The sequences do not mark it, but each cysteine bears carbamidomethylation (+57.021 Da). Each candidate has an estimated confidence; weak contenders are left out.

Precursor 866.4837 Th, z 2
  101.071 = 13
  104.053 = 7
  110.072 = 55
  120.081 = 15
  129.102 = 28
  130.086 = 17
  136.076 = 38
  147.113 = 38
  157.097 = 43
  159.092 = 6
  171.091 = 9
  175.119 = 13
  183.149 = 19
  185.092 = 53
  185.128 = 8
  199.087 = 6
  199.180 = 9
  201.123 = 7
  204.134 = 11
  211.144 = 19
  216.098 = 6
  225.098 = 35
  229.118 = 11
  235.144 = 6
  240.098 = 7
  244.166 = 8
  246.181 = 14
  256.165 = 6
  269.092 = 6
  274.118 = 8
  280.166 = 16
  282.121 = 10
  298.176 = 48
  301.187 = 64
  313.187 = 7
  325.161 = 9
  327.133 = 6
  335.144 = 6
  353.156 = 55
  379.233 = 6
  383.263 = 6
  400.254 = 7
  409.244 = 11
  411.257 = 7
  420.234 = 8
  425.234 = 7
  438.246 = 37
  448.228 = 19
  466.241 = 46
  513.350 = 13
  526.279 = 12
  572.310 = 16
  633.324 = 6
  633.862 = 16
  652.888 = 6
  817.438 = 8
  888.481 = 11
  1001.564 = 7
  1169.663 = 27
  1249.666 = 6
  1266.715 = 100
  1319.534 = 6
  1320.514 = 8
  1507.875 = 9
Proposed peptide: HSGALPPAIALAVSGGASR
Reliability: 99%
Formula: C75H126N24O23
Theoretical neutral mass: 1730.9428 Da
Intensity explained: 40%
Backbone bonds with an ion: 8 of 18
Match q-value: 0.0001
Protein: Differentiation regulator (NCU06459, Q7RYW0)
Taxon: Neurospora crassa
Order not shown by the fragments: H1-S2, P7-A8, A10-S18
Fragment matches: 110.072 (immonium H) | 175.119 (y1) | 216.098 (internal SGA) | 225.098 (b2) | 256.165 (internal AIA) | 282.121 (b3) | 325.161 (a4) | 335.144 (b4-H2O) | 353.156 (b4) | 379.233 (internal ALPP) | 438.246 (a5) | 448.228 (b5-H2O) | 466.241 (b5) | 633.862 (y14^2) | 888.481 (y10) | 1001.564 (y11) | 1169.663 (y13) | 1266.715 (y14)

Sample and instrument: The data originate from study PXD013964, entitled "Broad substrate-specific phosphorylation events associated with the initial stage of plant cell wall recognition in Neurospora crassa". Sampled organism(s): Neurospora crassa. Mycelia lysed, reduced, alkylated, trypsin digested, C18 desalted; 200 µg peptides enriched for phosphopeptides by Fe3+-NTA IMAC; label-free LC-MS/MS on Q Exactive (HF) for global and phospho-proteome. Sample conditions: strain: FGSC 2489; genotype: wild type; medium: Vogel's salts, pre-grown on 2% sucrose; treatment: glucomannodextrins; dose: 2 mM; time: 2 minute. Proteins were proteolysed with trypsin.